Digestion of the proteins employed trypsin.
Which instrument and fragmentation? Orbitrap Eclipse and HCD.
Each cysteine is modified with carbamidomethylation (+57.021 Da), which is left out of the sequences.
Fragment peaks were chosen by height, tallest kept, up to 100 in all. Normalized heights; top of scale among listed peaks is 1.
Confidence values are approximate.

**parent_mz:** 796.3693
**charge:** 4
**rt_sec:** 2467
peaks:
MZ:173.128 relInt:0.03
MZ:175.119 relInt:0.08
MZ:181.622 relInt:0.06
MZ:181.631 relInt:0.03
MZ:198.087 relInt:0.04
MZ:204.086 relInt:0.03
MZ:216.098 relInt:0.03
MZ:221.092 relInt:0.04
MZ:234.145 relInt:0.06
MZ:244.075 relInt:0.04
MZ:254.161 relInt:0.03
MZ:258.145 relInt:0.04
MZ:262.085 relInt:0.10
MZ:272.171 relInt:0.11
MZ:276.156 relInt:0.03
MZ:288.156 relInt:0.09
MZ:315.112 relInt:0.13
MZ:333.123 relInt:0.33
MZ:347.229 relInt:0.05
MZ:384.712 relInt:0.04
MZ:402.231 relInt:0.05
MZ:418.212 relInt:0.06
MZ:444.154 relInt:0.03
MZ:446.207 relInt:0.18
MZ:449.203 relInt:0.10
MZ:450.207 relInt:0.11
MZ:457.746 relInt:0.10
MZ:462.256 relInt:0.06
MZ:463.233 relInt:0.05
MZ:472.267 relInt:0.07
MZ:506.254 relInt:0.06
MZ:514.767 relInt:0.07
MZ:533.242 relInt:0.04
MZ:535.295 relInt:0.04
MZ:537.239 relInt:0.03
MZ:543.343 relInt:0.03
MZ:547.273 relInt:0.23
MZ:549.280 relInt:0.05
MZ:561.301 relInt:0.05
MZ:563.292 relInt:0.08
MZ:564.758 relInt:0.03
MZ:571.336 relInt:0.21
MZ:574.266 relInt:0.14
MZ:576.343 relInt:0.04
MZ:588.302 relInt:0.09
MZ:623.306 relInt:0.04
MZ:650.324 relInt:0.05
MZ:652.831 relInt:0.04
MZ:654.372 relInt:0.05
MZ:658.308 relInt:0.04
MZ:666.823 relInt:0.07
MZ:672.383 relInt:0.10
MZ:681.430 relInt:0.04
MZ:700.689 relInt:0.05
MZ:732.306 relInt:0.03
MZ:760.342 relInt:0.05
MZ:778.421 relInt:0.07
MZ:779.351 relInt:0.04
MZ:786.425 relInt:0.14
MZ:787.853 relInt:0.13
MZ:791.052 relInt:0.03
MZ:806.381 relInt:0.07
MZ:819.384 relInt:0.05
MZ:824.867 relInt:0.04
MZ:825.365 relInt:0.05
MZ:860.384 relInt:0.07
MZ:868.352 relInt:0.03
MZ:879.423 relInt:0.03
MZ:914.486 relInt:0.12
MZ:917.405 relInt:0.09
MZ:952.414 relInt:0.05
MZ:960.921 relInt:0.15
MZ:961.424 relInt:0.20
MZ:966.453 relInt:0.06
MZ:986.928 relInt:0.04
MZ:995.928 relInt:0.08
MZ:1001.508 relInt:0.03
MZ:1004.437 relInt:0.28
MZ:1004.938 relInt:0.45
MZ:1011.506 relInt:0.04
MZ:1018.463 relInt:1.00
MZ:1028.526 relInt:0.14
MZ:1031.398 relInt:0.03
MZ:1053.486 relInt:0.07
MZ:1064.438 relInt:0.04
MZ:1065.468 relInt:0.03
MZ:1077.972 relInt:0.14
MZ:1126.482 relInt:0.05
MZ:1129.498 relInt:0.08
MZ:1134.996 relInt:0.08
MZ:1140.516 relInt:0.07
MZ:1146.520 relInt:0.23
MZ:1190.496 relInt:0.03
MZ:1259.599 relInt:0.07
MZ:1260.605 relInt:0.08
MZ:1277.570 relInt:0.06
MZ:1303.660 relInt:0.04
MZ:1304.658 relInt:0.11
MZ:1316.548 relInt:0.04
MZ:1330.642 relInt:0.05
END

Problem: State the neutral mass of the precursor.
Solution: Evaluating 4 × (m/z − 1.00728) gives 3181.448 Da.

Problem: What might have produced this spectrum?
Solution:
  RPFAVTNQNFSSNAENQHSSFGSQPSSEK | 99%

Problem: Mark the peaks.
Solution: y19++ isotope (1004.938), y19++ (1004.437), y5 (547.273), b5 (571.336), y18++ isotope (961.424), y18++ (960.921), b9 (1028.526), y20++ (1077.972), b7 (786.425), b8 (914.486), b8++ (457.746), b6 (672.383), y17++ (917.405), b10++ (588.302), y19-NH3++ (995.928), y21++ (1134.996), y16++ (860.384), b9++ (514.767), y11 (1140.516), b4 (472.267), y10 (1053.486), b12-NH3++ (666.823), b9-NH3++ (506.254), y9 (966.453), y12 (1277.570), y18-NH3++ (952.414), b6-H2O (654.372), y21-NH3++ (1126.482), y15++ isotope (825.365), y8 (819.384), y14++ (760.342), b11-NH3++ (623.306), b7-H2O++ (384.712), y2-H2O (258.145), y6-NH3 (658.308), b9-NH3 (1011.506), y15++ (824.867), a5 (543.343), b2 (254.161), y2 (276.156)